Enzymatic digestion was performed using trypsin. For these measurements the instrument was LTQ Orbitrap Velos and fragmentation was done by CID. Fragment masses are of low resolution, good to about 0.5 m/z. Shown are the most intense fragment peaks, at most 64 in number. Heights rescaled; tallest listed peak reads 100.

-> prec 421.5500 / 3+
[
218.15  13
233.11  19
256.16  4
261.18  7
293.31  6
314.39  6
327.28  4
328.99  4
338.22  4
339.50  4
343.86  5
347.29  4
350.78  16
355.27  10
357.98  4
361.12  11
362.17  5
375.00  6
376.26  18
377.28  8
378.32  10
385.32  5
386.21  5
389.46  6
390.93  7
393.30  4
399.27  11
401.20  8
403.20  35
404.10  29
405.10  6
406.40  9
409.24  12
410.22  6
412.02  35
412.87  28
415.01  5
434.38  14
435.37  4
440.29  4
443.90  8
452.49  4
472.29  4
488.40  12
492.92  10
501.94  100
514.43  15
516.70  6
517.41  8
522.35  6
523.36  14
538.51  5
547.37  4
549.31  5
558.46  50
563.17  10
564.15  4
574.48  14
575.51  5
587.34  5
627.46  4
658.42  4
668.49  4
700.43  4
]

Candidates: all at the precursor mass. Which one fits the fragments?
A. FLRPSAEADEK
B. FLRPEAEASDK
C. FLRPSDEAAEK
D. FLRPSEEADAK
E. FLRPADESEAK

E = FLRPADESEAK. Totals of matched b and y ions: 7 for A, 7 for B, 7 for C, 8 for D and 15 for E.

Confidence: 99%
Peak labels: 218.15 [y2 +AK] | 347.29 [y3 +E] | 434.38 [y4 +S] | 563.17 [y5 +E] | 501.94 [y9 2+] | 558.46 [y10 2+ +L] | 261.18 [b2 +FL] | 514.43 [b4 +RP] | 700.43 [b6 +AD] | 350.78 [b6 2+] | 523.36 [b9 2+ +ESE] | 492.92 [y9-H2O 2+] | 399.27 [b3-H2O] | 406.40 [b7-H2O 2+] | 233.11 [a2] | 435.37 [y4 isotope] | 564.15 [y5 isotope]